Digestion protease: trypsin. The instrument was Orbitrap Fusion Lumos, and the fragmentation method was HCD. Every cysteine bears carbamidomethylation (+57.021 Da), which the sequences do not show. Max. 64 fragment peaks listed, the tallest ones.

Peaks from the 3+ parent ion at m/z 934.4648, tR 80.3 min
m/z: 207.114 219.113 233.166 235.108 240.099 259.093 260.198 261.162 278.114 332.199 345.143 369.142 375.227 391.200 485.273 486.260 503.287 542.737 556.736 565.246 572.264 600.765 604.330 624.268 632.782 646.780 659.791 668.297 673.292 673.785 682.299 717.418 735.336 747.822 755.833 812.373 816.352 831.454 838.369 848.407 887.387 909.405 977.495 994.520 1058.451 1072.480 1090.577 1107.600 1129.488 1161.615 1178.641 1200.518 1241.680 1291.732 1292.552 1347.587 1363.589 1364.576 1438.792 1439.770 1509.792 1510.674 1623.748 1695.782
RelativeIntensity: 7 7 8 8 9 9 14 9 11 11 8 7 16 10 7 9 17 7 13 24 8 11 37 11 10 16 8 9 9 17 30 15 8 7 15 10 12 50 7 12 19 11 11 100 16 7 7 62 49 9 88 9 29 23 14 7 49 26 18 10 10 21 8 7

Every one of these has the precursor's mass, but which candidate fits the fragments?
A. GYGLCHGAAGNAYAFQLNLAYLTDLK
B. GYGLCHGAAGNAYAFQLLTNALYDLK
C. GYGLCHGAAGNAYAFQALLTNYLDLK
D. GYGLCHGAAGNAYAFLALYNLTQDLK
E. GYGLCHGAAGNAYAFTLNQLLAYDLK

It is D, GYGLCHGAAGNAYAFLALYNLTQDLK. b and y ions with a match: 17 for A, 17 for B, 17 for C, 26 for D and 17 for E.

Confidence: very strong
Assigned peaks: {"207.114": "internal AY-CO", "219.113": "internal AF", "233.166": "internal FL-CO", "235.108": "internal AY", "260.198": "y2", "261.162": "internal FL", "278.114": "b3", "332.199": "internal AFL", "345.143": "internal TQD", "375.227": "y3", "391.200": "b4", "485.273": "y4-H2O", "486.260": "y4-NH3", "503.287": "y4", "556.736": "b12-NH3^2", "565.246": "b12^2", "604.330": "y5", "646.780": "b13^2", "673.292": "b14-H2O^2", "673.785": "b14-NH3^2", "682.299": "b14^2", "717.418": "y6", "755.833": "b15^2", "812.373": "b16^2", "816.352": "b8", "831.454": "y7", "887.387": "b9", "977.495": "y8-NH3", "994.520": "y8", "1058.451": "b11", "1090.577": "y9-NH3", "1107.600": "y9", "1129.488": "b12", "1161.615": "y10-NH3", "1178.641": "y10", "1291.732": "y11", "1292.552": "b13", "1363.589": "b14", "1438.792": "y12", "1510.674": "b15", "1623.748": "b16"}